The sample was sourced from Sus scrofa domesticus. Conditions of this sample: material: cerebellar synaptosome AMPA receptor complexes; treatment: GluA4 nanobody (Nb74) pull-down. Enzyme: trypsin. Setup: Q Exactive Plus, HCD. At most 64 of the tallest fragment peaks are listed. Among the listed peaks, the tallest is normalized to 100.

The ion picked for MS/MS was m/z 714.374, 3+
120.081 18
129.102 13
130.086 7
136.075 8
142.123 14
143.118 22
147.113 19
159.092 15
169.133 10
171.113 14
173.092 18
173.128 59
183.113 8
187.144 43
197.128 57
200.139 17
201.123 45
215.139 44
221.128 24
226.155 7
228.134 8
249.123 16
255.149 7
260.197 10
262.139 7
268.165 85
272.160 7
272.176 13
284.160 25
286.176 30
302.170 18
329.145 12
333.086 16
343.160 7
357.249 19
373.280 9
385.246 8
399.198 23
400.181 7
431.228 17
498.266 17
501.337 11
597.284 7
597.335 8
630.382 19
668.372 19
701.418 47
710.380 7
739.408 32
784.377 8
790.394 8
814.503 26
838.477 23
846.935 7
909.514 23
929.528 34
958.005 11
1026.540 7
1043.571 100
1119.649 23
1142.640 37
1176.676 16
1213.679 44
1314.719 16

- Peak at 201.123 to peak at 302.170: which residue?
  The observed gap, 101.047, agrees with the residue mass of threonine (T), 101.048.

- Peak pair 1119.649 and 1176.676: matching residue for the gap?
  Observed difference: 57.027. Matching residue: glycine (G). Residue mass: 57.021.

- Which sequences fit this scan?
  SITFLC(cam)GDAGPLAVAAVVHDK
Certainty: very strong, 99%
Could also be: none in contention

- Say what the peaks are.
  120.081 immonium F
129.102 y1-H2O+
130.086 y1-NH3+
147.113 y1+
173.128 a2+
183.113 b2-H2O+
201.123 b2+
262.139 y2+
268.165 GPL internal
284.160 b3-H2O+
302.170 b3+
333.086 C(cam)GD internal
399.198 y3+
431.228 b4-H2O+
498.266 y4+
597.335 y5+
668.372 y6+
710.380 y15++
739.408 y7+
790.394 y16++
838.477 y8+
846.935 y17++
909.514 y9+
1119.649 y11+
1176.676 y12+

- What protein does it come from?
  Glutathione S-transferase LANCL1 (LANCL1, A0A8D0MU85), residues 120 to 140 (shared; other genes: 1).

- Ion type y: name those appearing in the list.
  y1, y2, y3, y4, y5, y6, y7, y8, y9, y11, y12, y15, y16 and y17.

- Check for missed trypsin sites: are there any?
  The peptide contains none.